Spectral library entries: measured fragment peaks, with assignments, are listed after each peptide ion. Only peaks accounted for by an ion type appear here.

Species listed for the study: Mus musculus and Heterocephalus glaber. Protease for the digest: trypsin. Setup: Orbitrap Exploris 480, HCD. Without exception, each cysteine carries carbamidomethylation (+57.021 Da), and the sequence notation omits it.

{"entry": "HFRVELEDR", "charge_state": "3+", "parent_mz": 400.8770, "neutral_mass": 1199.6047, "ions": {"110.0714": [100, "immonium H"], "112.0872": [4, "immonium R-NH3"], "120.0810": [9, "immonium F"], "158.0922": [5, "y1-NH3"], "175.1192": [39, "y1"], "221.1217": [9, "b3++"], "257.1404": [6, "a2"], "273.1195": [3, "y2-NH3"], "285.1350": [5, "b2"], "290.1460": [19, "y2"], "304.1759": [2, "int. FR"], "335.1770": [13, "b5++"], "391.7191": [5, "b6++"], "394.8752": [3, "prec-H2O+++"], "419.1865": [16, "y3"], "424.2101": [3, "b3-NH3"], "450.2281": [3, "y7-NH3++"], "456.2398": [7, "b7++"], "458.7431": [12, "y7++"], "513.7546": [6, "b8++"], "515.2507": [3, "y4-NH3"], "523.2764": [11, "b4-NH3"], "523.7704": [3, "y8-NH3++"], "643.3041": [7, "y5-H2O"], "652.3179": [5, "b5-NH3"], "661.3147": [9, "y5"], "669.3459": [6, "b5"], "760.3856": [15, "y6"]}}
Confidence in the match: 0.99

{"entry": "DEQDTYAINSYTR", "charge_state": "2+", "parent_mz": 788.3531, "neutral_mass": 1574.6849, "ions": {"136.0757": [12, "immonium Y"], "175.1193": [11, "y1"], "217.0824": [32, "a2"], "244.0912": [19, "int. QD"], "245.0769": [26, "b2"], "258.1094": [7, "int. EQ"], "345.1405": [8, "a3"], "355.1286": [10, "b3-H2O"], "373.1364": [10, "b3"], "526.2626": [17, "y4"], "571.2029": [10, "b5-H2O"], "589.2131": [7, "b5"], "640.3077": [59, "y5"], "657.3138": [13, "y11-H2O++"], "753.3915": [55, "y6"], "824.4253": [100, "y7"], "987.4871": [75, "y8"], "1088.5316": [47, "y9"], "1203.5568": [49, "y10"], "1314.6028": [9, "y11-NH3"]}}
Confidence in the match: 0.99

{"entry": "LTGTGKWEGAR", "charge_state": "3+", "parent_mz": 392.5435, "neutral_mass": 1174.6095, "ions": {"131.0821": [9, "int. TG-CO"], "159.0772": [11, "int. TG"], "175.1190": [13, "y1"], "186.1243": [25, "int. GK"], "187.1445": [19, "a2"], "215.1390": [13, "b2"], "303.1770": [26, "y3"], "373.7016": [9, "y6++"], "402.2111": [16, "y7++"], "432.2186": [38, "y4"], "452.7351": [15, "y8++"], "472.2403": [13, "y9-H2O++"], "481.2469": [33, "y9++"], "522.7651": [12, "y10-H2O++"], "531.7712": [29, "y10++"], "618.3003": [100, "y5"], "746.3936": [10, "y6"], "803.4195": [25, "y7"], "904.4591": [5, "y8"]}}
Confidence in the match: 0.99

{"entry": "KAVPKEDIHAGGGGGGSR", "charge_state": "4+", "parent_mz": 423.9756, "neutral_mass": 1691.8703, "ions": {"110.0714": [56, "immonium H"], "115.0506": [12, "int. GG"], "175.1193": [18, "y1"], "183.1124": [33, "b2-NH3"], "188.6005": [8, "y4++"], "226.1560": [23, "int. PK"], "262.1516": [11, "y2"], "282.1820": [22, "b3-NH3"], "299.2077": [20, "b3"], "319.1705": [36, "y3"], "376.1954": [36, "y4"], "406.6911": [41, "y10++"], "419.7203": [9, "prec-NH3++++"], "419.9707": [9, "prec-NH3++++ M+1"], "432.7384": [8, "b8-NH3++"], "433.2151": [33, "y5"], "463.2357": [15, "y11++"], "465.5661": [27, "y15+++"], "470.2255": [9, "int. PKED"], "490.2387": [22, "y6"], "501.2728": [15, "b9-NH3++"], "509.7896": [7, "b9++"], "520.7482": [12, "y12++"], "547.2595": [47, "y7"], "576.2684": [12, "y13-H2O++"], "585.2692": [26, "y13++"], "604.2807": [100, "y8"], "649.3093": [21, "y14++"], "675.3205": [78, "y9"], "697.8466": [32, "y15++"], "720.3710": [17, "int. PKEDIH"], "812.3796": [18, "y10"]}}
Confidence in the match: 0.99

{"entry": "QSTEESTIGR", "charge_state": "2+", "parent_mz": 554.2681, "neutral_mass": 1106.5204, "ions": {"112.0868": [4, "immonium R-NH3"], "158.0927": [6, "y1-NH3"], "175.1191": [44, "y1"], "188.1037": [12, "a2"], "198.0877": [16, "b2-H2O"], "199.0707": [6, "b2-NH3"], "213.0876": [10, "int. TE-H2O"], "215.1136": [4, "y2-NH3"], "216.0976": [10, "b2"], "231.0981": [13, "int. TE"], "232.1405": [25, "y2"], "241.0825": [4, "int. EE-H2O"], "259.0933": [4, "int. EE"], "299.1357": [5, "b3-H2O"], "300.1195": [7, "b3-NH3"], "345.2238": [13, "y3"], "387.1975": [15, "y7-H2O++"], "428.1774": [5, "b4-H2O"], "429.1606": [9, "b4-NH3"], "446.2714": [21, "y4"], "533.3052": [77, "y5"], "545.2625": [100, "prec-H2O++"], "644.3400": [13, "y6-H2O"], "662.3478": [80, "y6"], "773.3831": [11, "y7-H2O"], "791.3875": [41, "y7"], "892.4379": [65, "y8"], "961.4543": [4, "y9-H2O"], "979.4699": [30, "y9"]}}
Confidence in the match: 0.99

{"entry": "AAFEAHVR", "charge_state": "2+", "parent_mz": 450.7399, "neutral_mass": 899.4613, "ions": {"115.0866": [37, "a2"], "120.0809": [85, "immonium F"], "143.0813": [24, "b2"], "175.1188": [21, "y1"], "191.1186": [17, "int. AF-CO"], "219.1109": [5, "int. AF"], "249.1229": [14, "int. FE-CO"], "274.1879": [10, "y2"], "277.1182": [14, "int. FE"], "290.1477": [8, "b3"], "297.1625": [4, "y5-H2O++"], "306.1671": [12, "y5++"], "379.7006": [32, "y6++"], "411.2477": [25, "y3"], "415.2198": [16, "y7++"], "465.2582": [7, "y4-NH3"], "482.2834": [100, "y4"], "593.3132": [5, "y5-H2O"], "611.3265": [99, "y5"], "741.3734": [5, "y6-NH3"], "758.3949": [90, "y6"], "829.4338": [12, "y7"]}}
Confidence in the match: 0.99